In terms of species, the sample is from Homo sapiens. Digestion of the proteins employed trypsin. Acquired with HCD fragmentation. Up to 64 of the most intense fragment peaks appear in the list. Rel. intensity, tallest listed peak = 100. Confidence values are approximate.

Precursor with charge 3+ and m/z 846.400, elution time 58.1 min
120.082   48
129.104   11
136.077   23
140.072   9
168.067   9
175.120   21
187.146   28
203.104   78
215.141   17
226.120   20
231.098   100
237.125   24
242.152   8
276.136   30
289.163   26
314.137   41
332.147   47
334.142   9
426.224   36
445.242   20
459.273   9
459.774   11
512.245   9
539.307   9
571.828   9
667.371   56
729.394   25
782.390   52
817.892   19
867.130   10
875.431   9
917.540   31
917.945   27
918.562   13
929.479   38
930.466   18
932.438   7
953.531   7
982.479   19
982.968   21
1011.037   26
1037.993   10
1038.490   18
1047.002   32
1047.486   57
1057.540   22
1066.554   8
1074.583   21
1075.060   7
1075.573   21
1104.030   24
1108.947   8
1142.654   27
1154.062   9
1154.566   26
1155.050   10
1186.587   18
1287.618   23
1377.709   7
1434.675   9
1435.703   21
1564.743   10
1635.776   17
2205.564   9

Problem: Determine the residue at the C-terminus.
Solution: Arginine, i.e. R.

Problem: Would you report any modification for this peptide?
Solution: Yes, the peptide carries deamidation on N16.

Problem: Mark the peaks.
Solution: 175.120 -> y1, 289.163 -> y2, 426.224 -> y3, 539.307 -> y4, 667.371 -> y5, 782.390 -> y6, 929.479 -> y7, 1057.540 -> y8, 1186.587 -> y9, 1287.618 -> y10, 1434.675 -> y11, 817.892 -> y13^2, 917.945 -> y15^2, 982.479 -> y16^2, 1047.002 -> y17^2, 1154.062 -> y19^2, 231.098 -> b2, 332.147 -> b3, 1037.993 -> y17-18^2, 1038.490 -> y17-17^2, 314.137 -> b3-18, 203.104 -> a2, 187.146 -> internal-TI-28, 215.141 -> internal-TI, 242.152 -> internal-QL, 276.136 -> internal-QF, 120.082 -> immonium F

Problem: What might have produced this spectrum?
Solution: TETIEESLAEFTEQFN[+0.9840]QLHNR (good, 95%)

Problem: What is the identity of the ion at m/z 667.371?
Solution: You are looking at y5 at m/z 667.371, which corresponds to the last 5 residues (QLHNR), charge 1+.

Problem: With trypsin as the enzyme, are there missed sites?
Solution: No site was missed.

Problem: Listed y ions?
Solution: y1, y2, y3, y4, y5, y6, y7, y8, y9, y10, y11, y13, y15, y16, y17 and y19.

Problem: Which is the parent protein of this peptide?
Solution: Cyclin-dependent kinase 18 (CDK18, Q07002), residues 20 to 40.